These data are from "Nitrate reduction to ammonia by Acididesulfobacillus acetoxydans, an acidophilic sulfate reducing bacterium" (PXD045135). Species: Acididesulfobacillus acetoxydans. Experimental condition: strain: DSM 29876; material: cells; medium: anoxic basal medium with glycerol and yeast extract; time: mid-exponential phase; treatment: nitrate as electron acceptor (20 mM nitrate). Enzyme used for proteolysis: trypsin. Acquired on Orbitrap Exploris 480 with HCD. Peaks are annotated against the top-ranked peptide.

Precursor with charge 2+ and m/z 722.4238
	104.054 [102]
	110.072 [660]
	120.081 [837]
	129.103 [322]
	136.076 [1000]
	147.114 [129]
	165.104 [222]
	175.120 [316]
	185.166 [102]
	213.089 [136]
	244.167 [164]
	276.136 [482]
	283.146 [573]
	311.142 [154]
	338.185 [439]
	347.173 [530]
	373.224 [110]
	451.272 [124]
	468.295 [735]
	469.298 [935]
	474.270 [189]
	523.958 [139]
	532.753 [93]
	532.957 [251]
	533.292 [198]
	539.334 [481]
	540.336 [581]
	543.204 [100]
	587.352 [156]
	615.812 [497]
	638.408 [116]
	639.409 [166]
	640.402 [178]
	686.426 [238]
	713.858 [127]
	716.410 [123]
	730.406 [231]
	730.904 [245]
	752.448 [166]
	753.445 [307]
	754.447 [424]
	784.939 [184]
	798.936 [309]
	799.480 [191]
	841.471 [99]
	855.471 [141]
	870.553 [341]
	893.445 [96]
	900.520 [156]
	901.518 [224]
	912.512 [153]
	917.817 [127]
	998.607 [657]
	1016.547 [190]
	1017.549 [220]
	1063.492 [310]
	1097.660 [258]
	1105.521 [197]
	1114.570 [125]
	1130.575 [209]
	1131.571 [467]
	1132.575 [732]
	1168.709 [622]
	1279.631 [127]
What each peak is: 120.08: imm. F | 175.12: y1 | 276.14: b2 | 347.17: b3 | 373.22: y3 | 474.27: y4 | 540.34: y10-H2O++ | 587.35: y5 | 686.43: y6 | 870.55: y8 | 998.61: y9 | 1097.66: y10 | 1168.71: y11
First choice: FQAVQALVLTPTR - confident, 99%
Elemental formula: C66H110N18O18 | Calculated mass: 1442.8245 Da | Mass error: +5.9 ppm | Intensity explained: 28% | Bonds covered: 9 of 12 | Precursor neutral mass: 1442.833 Da | Order taken from the database: F1-Q2, A6-L7, P11-T12